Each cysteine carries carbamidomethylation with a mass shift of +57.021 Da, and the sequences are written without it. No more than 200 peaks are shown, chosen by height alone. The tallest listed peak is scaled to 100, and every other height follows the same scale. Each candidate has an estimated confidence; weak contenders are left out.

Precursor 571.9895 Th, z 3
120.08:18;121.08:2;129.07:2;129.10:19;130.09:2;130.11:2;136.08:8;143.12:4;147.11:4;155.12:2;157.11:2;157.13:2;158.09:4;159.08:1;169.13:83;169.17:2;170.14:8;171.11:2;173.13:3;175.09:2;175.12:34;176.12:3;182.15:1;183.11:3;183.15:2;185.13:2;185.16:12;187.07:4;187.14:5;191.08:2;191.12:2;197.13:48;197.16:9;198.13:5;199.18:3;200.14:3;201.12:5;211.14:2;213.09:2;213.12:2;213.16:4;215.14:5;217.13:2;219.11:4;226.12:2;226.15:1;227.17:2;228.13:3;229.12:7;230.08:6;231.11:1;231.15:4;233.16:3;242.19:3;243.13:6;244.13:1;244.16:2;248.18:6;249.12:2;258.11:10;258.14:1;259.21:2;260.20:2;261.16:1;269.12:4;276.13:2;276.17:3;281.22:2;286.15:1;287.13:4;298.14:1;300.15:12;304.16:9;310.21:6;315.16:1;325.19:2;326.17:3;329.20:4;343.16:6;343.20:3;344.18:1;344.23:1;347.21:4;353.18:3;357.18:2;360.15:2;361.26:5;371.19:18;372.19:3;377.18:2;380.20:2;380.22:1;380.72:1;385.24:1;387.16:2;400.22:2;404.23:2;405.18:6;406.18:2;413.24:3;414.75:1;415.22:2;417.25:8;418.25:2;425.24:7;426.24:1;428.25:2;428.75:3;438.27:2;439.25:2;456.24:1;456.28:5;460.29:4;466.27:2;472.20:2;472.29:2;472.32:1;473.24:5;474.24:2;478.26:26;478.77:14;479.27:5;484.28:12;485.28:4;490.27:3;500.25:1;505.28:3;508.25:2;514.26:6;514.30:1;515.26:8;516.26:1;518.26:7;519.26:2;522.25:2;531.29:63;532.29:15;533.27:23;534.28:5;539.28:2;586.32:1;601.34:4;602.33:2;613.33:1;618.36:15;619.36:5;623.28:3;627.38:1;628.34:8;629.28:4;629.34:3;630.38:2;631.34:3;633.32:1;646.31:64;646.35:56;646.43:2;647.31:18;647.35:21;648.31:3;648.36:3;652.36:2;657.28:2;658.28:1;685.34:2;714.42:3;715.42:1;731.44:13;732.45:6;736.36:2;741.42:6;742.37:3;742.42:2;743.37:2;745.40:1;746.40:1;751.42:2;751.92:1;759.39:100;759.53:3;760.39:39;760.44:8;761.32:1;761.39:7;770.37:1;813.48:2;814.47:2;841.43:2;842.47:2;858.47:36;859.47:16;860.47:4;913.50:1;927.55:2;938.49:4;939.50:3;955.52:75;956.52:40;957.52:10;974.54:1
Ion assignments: y(1) +R 175.12, y(2) +E 304.16, y(3) +L 417.25, y(4) +N 531.29, y(5) +D 646.31, y(6) 2+ +I 380.20, y(7) +V 858.47, y(8) +P 955.52, y(8) 2+ 478.26, b(2) +KF 276.17, b(3) +A 347.21, b(4) +G 404.23, b(5) +E 533.27, b(6) +L 646.35, b(7) 2+ +L 380.22, b(8) 2+ +P 428.75, y(1)-H2O 157.11, y(1)-NH3 158.09, y(2)-H2O 286.15, y(2)-NH3 287.13, y(3)-NH3 400.22, y(4)-NH3 514.26, y(5)-NH3 629.28, y(6)-NH3 742.37, y(6)-H2O 2+ 371.19, y(7)-NH3 841.43, y(8)-NH3 938.49, b(3)-H2O 329.20, b(5)-H2O 515.26, b(6)-H2O 628.34, b(6)-NH3 629.34, b(6)-NH3 2+ 315.16, b(7)-H2O 741.42, a(2) 248.18, a(5) 505.28, a(6) 618.36, int. AG 129.07, int. GE-CO 159.08, int. PV-CO 169.13, int. LP-CO 183.15, int. VI-CO 185.16, int. GE 187.07, int. FA-CO 191.12, int. PV 197.13, int. LL-CO 199.18, int. NL-CO 200.14, int. ID-CO 201.12, int. LP 211.14, int. VI 213.16, int. EL-CO 215.14, int. FA 219.11, int. LL 227.17, int. NL 228.13, int. ID 229.12, int. DN 230.08, int. EL 243.13, int. AGE 258.11, int. FAG 276.13, int. GEL 300.15, int. LPV 310.21, int. IDN 343.16, int. NLE 357.18, int. FAGE 405.18, int. GELL 413.24, int. PVID 425.24, int. IDNL 456.24, int. DNLE 472.20, int. PVIDNL 652.36, Imm-F 120.08, Imm-F 13C 121.08, int. PV-CO 13C 170.14, y(1) 13C 176.12, int. PV 13C 198.13, b(7) 2+ 13C 380.72, int. FAGE 13C 406.18, y(3) 13C 418.25, int. PVID 13C 426.24, y(8) 2+ 13C 478.77, y(8) 2+ 13C2 479.27, b(5)-H2O 13C 516.26, y(4) 13C 532.29, b(5) 13C 534.28, a(6) 13C 619.36, y(5) 13C 647.31, b(6) 13C 647.35, y(5) 13C2 648.31, b(6) 13C2 648.36, b(7)-H2O 13C 742.42, y(6)-NH3 13C 743.37, y(7) 13C 859.47, y(7) 13C2 860.47, y(8)-NH3 13C 939.50, y(8) 13C 956.52, y(8) 13C2 957.52
Peptide: KFAGELLPVIDNLER [very high, 99%]
Elemental formula: C78H128N20O23
Calculated monoisotopic mass: 1712.9461 Da
Intensity explained: 70%
Bond coverage: 13 of 14
Protein: Protein GrpE (grpE, B6EKA3)
Neutral mass: 1712.947 Da
Residues whose order the peaks leave open: K1-F2

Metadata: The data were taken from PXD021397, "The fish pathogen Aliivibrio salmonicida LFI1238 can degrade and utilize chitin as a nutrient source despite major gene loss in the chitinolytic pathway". This sample is of Aliivibrio salmonicida LFI1238 origin. Recorded for this sample: strain: LFI1238; medium: minimal medium with 1% beta-chitin as sole carbon source; time: mid-exponential phase. The digestion used trypsin. Run on Q Exactive, fragmented with HCD.